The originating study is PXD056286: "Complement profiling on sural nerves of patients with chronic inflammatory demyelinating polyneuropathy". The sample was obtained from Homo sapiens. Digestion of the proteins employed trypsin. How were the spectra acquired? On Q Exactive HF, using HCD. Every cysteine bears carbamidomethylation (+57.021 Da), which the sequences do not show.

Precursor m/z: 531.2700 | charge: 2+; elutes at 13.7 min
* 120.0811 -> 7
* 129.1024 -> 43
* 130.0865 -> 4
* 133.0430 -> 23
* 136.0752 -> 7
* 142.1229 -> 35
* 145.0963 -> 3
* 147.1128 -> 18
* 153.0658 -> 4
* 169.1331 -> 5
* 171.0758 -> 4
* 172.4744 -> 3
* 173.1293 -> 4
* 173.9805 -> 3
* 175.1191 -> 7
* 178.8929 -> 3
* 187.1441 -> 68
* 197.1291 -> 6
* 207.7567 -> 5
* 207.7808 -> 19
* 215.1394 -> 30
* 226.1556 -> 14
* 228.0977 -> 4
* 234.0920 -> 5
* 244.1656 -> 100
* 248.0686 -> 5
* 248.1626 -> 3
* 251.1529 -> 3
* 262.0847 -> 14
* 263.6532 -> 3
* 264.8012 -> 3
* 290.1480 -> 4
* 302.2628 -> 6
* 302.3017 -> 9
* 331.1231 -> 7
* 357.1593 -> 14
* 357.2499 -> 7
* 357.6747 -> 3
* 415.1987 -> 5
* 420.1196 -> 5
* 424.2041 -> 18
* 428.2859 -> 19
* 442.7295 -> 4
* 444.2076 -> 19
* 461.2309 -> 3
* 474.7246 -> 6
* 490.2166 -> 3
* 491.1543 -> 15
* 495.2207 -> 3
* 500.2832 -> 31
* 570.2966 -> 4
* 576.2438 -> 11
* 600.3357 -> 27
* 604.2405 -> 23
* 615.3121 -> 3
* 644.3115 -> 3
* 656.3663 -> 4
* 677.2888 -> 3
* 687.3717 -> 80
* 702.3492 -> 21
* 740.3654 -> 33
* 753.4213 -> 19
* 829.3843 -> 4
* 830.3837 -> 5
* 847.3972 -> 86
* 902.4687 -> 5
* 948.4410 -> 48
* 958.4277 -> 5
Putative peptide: ITCSGDALPK
Certainty: 99%
Mods: only the fixed ones | Formula: C44H76N12O16S | Monoisotopic mass: 1060.5223 Da | Share of listed intensity explained: 65% | Bond coverage: 8 of 9 | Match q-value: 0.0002 | Order not fixed by the main ion series: G5-D6
Assigned peaks:
129.1024 y1-H2O
130.0865 y1-NH3
133.0430 immonium C(cam)
147.1128 y1
187.1441 a2
197.1291 b2-H2O
215.1394 b2
226.1556 y2-H2O
234.0920 int. TC-CO
244.1656 y2
248.0686 int. CS
262.0847 int. TC
331.1231 int. SGDA
357.1593 b3-H2O
357.2499 y3
415.1987 y8-H2O²⁺
420.1196 int. CSGD
424.2041 y8²⁺
428.2859 y4
474.7246 y9²⁺
600.3357 y6
687.3717 y7
829.3843 y8-H2O
830.3837 y8-H2O+i
847.3972 y8
948.4410 y9